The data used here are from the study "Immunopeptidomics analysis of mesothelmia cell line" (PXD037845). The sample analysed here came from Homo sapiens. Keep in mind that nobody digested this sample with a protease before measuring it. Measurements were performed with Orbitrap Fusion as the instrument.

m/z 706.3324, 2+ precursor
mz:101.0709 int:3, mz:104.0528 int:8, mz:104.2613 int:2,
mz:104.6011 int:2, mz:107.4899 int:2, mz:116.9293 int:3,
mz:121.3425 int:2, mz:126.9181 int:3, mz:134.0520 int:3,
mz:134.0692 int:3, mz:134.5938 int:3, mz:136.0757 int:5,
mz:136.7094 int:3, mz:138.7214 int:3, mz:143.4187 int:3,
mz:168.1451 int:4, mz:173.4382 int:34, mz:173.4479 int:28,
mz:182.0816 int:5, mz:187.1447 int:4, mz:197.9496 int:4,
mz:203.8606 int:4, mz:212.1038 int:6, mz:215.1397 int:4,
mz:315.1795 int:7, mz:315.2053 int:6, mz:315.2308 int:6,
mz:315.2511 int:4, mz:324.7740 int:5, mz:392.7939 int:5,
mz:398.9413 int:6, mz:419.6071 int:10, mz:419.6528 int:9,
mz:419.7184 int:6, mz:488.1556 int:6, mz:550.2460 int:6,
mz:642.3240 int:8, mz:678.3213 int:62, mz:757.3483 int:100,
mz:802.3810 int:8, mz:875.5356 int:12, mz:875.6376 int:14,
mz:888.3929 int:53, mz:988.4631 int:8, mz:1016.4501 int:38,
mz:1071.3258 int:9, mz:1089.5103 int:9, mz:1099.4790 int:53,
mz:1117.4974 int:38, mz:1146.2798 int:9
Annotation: 101.0709: immonium Q | 104.0528: immonium M | 136.0757: immonium Y | 182.0816: y1 | 187.1447: internal TL-28 | 215.1397: internal TL | 550.2460: b9-18^2 | 642.3240: b5 | 757.3483: b6 | 888.3929: b7 | 1016.4501: b8 | 1089.5103: a9 | 1099.4790: b9-18 | 1117.4974: b9
Potential peptides:
1. REIQDDMQTLY - 99%
Modifications: none; Elemental formula: C59H94N16O22S; Calculated monoisotopic mass: 1410.6449 Da; Precursor error: +3.8 ppm; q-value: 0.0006; From protein: Structural maintenance of chromosomes flexible hinge domain-containing protein 1 (SMCHD1, A6NHR9); Measured neutral mass: 1410.650 Da